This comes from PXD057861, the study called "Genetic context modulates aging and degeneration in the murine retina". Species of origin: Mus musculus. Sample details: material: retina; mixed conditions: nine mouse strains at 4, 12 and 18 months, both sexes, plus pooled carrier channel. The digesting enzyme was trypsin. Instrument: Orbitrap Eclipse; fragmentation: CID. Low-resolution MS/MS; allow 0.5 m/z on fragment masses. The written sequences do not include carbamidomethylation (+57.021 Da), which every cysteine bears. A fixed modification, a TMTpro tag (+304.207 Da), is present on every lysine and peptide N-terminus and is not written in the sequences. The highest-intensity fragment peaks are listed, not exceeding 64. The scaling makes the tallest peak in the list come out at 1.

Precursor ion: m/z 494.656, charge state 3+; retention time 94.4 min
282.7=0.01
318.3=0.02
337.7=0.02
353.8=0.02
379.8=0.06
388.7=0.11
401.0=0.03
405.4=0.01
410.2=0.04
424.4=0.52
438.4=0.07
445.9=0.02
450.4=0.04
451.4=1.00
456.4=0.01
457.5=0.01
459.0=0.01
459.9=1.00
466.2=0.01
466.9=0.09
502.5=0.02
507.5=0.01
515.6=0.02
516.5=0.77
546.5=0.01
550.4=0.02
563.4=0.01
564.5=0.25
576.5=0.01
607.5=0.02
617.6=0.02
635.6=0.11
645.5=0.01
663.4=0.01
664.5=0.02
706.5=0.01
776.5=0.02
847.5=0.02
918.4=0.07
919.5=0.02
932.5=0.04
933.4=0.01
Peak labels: 451.4 = y1+ +K, 438.4 = b6++, 932.5 = b7+ +G, 466.9 = b7++, 516.5 = b8++ +V, 401.0 = b5-H2O++, 933.4 = b7+ iso1
Ranking:
  LLSSLGGVK, leaning, 75%
  SRSAIVIK, doubtful, 10%
  something unlisted, doubtful, 15%
Neutral mass: 1480.946 Da